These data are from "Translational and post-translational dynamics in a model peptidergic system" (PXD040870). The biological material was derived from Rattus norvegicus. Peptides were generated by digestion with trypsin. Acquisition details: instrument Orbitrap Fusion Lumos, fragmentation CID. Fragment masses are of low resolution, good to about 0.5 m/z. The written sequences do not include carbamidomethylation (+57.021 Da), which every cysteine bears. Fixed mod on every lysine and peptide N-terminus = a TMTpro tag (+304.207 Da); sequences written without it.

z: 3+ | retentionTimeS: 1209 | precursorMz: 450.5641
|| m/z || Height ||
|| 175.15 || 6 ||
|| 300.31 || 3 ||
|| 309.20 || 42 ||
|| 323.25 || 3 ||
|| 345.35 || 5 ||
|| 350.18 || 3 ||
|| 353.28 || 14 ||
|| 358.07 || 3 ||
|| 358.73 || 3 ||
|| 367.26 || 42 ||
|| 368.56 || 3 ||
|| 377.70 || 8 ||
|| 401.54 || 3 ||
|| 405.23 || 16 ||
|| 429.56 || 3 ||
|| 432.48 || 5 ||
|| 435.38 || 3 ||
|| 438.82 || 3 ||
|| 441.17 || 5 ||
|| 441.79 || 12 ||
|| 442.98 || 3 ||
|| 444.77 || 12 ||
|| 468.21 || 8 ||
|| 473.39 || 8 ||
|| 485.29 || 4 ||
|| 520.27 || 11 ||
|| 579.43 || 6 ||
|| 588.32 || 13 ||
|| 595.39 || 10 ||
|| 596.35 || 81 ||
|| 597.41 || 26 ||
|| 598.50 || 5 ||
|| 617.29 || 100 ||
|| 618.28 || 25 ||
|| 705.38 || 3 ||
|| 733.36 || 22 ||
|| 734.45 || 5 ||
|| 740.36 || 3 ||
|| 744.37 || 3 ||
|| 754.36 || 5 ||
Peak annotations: 175.15 y1, 309.20 y5 2+, 367.26 b3 2+, 377.70 y6 2+, 405.23 y3, 441.79 y7 2+, 444.77 p-H2O 3+, 468.21 b1, 473.39 b5 2+, 520.27 y4, 588.32 b7 2+, 596.35 b2, 597.41 b2 iso1, 617.29 y5, 618.28 y5 iso1, 705.38 a3, 733.36 b3, 734.45 b3 iso1, 754.36 y6
Potential peptides:
* YQHPDTER	99%
Modified residues: only the fixed ones
Explained intensity: 83%
Backbone bonds with an ion: 6 of 7
Source protein: Unconventional myosin-IXb (Myo9b, Q63358)
Precursor neutral mass: 1348.670 Da